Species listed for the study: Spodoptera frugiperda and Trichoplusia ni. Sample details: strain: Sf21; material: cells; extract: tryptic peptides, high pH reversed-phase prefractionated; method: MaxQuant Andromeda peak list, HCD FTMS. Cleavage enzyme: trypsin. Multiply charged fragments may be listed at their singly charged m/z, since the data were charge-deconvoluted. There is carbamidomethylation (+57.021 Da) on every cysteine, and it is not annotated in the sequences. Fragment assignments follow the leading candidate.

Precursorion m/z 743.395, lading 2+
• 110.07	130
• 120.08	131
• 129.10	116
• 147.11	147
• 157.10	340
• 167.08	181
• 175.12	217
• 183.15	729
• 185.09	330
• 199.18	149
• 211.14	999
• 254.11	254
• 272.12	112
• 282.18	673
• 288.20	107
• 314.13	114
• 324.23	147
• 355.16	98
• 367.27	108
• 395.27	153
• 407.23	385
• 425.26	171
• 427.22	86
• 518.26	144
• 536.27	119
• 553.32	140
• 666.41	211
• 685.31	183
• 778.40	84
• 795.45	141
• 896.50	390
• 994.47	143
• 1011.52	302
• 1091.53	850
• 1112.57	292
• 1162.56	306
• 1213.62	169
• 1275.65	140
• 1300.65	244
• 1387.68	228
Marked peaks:
mz,ion
147.11,y1
407.23,y3
536.27,y4
778.40,y6
994.47,y8
1091.53,y9
1162.56,y10
1275.65,y11
211.14,b2
324.23,b3
395.27,b4
129.10,y1-H2O
518.26,y4-H2O
183.15,a2
367.27,a4
157.10,internal PS-CO
167.08,internal PS-H2O
185.09,internal PS
282.18,internal PLA
314.13,internal PSE
427.22,internal PSEL
685.31,internal PSELEE
Candidates, best first: {"IPLAPSELEEPYK": 0.99}
Modifications: none
Monoisotopic mass: 1484.7763 Da
Share of listed intensity explained: 65%
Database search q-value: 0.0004
Taxon: Spodoptera frugiperda
Observed mass: 1484.775 Da
Order taken from the database: I1-P2, S6-E7, L8-E9, P11-Y12